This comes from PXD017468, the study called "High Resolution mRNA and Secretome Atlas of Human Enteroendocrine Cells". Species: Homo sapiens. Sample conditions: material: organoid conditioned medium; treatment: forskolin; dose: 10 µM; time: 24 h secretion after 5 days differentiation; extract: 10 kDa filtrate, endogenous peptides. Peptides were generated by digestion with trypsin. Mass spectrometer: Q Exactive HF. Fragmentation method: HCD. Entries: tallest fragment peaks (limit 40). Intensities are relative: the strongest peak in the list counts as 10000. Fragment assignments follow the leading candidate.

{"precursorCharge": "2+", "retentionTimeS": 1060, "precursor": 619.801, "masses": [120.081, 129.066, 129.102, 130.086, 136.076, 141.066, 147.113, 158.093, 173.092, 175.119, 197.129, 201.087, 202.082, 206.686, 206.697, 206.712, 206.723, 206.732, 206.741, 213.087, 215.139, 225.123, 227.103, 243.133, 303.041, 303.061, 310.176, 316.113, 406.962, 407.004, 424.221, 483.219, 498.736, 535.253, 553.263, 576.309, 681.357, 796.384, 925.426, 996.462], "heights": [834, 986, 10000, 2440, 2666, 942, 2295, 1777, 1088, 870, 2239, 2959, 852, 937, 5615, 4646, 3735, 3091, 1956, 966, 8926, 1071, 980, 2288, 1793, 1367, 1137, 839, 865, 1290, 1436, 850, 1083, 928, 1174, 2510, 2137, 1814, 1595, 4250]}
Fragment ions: [(129.102, "y1-H2O"), (130.086, "y1-NH3"), (136.076, "immonium Y"), (147.113, "y1"), (215.139, "a2"), (225.123, "b2-H2O"), (243.133, "b2"), (310.176, "y2"), (316.113, "int(AED)"), (424.221, "y3"), (498.736, "y8++"), (535.253, "y4-H2O"), (553.263, "y4"), (681.357, "y5"), (796.384, "y6"), (925.426, "y7"), (996.462, "y8")]
ID: ELAEDKENYK
Assignment confidence: 0.99
Mods: none; Calculated mass: 1237.5826 Da; Bond coverage: 8 of 9; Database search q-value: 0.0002; Observed mass: 1237.587 Da; Cleavage: one end was not made by the enzyme